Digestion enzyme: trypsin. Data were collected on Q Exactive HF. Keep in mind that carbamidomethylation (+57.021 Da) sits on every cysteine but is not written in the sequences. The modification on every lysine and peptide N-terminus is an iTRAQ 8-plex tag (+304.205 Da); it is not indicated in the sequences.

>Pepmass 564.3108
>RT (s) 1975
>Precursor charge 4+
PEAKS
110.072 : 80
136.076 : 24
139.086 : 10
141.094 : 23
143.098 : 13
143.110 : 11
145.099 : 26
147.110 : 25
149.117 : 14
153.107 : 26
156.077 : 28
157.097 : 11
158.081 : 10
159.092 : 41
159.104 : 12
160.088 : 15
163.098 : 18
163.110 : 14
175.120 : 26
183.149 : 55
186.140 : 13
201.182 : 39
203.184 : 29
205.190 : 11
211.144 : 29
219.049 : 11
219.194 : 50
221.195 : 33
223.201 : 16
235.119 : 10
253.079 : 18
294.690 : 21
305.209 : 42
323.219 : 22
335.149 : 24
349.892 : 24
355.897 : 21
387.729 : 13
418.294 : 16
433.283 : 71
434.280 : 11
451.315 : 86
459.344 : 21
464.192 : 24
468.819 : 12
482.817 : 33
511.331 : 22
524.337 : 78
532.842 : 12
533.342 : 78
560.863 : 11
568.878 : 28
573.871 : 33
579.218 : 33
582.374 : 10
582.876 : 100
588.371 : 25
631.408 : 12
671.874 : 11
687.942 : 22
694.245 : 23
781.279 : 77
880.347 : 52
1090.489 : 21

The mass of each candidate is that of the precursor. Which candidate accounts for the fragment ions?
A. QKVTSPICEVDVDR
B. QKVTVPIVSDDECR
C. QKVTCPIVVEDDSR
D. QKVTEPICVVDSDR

Answer: B, QKVTVPIVSDDECR. The b and y ion matches total 4 for A, 14 for B, 4 for C and 4 for D.

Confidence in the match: 99%
Assignments:
y1 175.120
y2 335.149
y3 464.192
y4 579.218
y5 694.245
y6 781.279
y7 880.347
y9 1090.489
b2++ 433.283
b3++ 482.817
b4++ 533.342
b5++ 582.876
b6++ 631.408
b7++ 687.942
b4-H2O++ 524.337
b5-H2O++ 573.871